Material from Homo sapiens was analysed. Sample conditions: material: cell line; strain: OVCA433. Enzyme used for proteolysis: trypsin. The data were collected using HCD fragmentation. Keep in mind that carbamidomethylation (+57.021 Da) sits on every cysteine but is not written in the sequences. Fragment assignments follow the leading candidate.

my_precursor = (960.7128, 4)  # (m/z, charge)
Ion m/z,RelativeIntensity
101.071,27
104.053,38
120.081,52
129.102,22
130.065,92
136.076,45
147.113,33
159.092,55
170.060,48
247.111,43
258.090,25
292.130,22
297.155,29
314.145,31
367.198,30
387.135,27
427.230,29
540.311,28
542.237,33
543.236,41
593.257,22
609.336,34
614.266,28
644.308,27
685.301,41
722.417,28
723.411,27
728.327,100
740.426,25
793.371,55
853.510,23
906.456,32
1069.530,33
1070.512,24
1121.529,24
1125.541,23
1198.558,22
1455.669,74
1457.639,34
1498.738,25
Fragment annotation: y1 +K at 147.113, y5 at 593.257, y7 +SL at 793.371, y8 +L at 906.456, y9 +Y at 1069.530, y10 +E at 1198.558, y12^2 +PC at 728.327, b3 +NAQ at 314.145, b4 +L at 427.230, b5 +L at 540.311, b7 +SL at 740.426, b8 +I at 853.510, y1-18 at 129.102, b6-18 at 609.336, b7-18 at 722.417, b7-17 at 723.411, int(PC) at 258.090, int(PAQ) at 297.155, int(PSTMLN) at 644.308, imm. Q at 101.071, imm. M at 104.053, imm. Y at 136.076
What it could be:
1. NAQLLSLISAPSTMLNPAQSDTMPCEYLSLDAMEK: 90%
Modifications: only the fixed ones; Calculated monoisotopic mass: 3838.8137 Da; Error: +2.2 ppm; Share of listed intensity explained: 51%; Cleavages seen: 12 of 34; Protein: Nck-associated protein 1 (NCKAP1, Q9Y2A7); Position in protein: 226-260; Taxon: Homo sapiens; Stretches of unproven order: N1-Q3, S6-L7, S9-M23, P24-C25, S29-L30, D31-E34